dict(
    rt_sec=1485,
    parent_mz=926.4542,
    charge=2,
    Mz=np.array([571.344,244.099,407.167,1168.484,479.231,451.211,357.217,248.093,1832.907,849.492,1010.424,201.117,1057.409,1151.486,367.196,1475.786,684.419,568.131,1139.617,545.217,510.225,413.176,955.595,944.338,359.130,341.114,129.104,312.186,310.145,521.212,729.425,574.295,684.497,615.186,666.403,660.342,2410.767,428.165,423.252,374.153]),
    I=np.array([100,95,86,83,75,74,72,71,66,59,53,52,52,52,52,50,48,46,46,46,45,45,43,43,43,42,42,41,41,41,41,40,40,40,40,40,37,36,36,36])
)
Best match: LKDITLGTLGYGENEDN
Match probability: 90%
PTMs: none
Calculated monoisotopic mass: 1850.8898 Da
Precursor error: +2.2 ppm
Share of listed intensity explained: 31%
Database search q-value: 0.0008
From protein: Mucolipin-2 (MCOLN2, Q8IZK6)
Order not shown by the fragments: L1-D3, I4-T5, G7-T8, G10-N14, D16-N17
Peaks accounted for: 248.09 (y2); 357.22 (b3); 359.13 (y3-18); 571.34 (b5); 666.40 (b6-18); 684.42 (b6); 955.60 (b9); 1010.42 (y9); 1151.49 (y11-17); 1168.48 (y11); 1475.79 (b14)

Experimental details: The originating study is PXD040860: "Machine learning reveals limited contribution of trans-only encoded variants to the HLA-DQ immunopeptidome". The sample is from Homo sapiens. HLA-DQ-bound peptides were purified with an HLA-DQ-specific antibody from 16 HLA-homozygous B lymphoblastoid cell lines covering 14 frequent HLA-DQ molecules. The data were used to train and evaluate a peptide presentation predictor and to test whether trans-only HLA-DQ alpha/beta variants contribute to the HLA-DQ immunopeptidome. Each cell line's eluate was fractionated by reversed-phase HPLC, and each fraction was run separately. Sample details: run type: fraction series; strain: IHW09031; material: HLA-homozygous B lymphoblastoid cells; medium: RPMI with 15% fetal bovine serum and sodium pyruvate; extract: HLA-DQ-bound peptides (SPVL3 antibody affinity eluate); fraction: RP-HPLC fraction 21. Keep in mind that nobody digested this sample with a protease before measuring it. Recorded on TripleTOF 5600.